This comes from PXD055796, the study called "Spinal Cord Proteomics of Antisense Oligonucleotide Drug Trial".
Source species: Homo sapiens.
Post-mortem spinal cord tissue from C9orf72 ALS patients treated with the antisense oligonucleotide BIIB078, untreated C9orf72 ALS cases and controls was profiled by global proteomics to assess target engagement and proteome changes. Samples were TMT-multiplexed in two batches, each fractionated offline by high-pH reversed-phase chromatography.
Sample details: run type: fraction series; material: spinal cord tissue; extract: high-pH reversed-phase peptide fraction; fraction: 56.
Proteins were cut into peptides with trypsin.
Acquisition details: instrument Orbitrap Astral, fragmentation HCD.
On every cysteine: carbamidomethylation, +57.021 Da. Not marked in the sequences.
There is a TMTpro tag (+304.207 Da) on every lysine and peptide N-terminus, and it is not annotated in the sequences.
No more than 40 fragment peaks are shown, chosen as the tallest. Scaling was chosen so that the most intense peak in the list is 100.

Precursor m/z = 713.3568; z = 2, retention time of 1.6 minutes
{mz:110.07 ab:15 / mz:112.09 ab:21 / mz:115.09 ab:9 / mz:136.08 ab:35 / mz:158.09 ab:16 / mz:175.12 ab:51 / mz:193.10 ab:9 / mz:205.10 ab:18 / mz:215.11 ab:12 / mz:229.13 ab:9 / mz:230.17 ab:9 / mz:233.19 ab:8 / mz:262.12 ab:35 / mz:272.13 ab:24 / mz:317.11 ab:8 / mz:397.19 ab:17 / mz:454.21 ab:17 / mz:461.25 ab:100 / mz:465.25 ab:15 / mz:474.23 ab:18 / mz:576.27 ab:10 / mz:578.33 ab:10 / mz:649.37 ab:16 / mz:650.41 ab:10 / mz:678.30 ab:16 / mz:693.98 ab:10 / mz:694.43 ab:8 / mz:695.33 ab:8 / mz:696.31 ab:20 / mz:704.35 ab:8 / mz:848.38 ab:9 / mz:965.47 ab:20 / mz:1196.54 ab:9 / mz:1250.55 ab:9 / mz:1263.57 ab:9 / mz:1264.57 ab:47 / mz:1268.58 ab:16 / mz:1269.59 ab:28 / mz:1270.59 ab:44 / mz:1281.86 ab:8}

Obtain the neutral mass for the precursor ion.
By the relation M = (m/z − 1.00728) × 2, M is 1424.699 Da.

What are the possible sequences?
CIASNDAGSAR
Certainty: 0.99

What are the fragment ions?
* 461.25 = y5
* 175.12 = y1
* 112.09 = immonium R-NH3
* 965.47 = b6
* 158.09 = y1-NH3
* 649.37 = b3
* 465.25 = b1
* 576.27 = y6
* 578.33 = b2
* 848.38 = y9
* 229.13 = y2-NH3
* 317.11 = int(SND)
* 704.35 = precursor-H2O^2+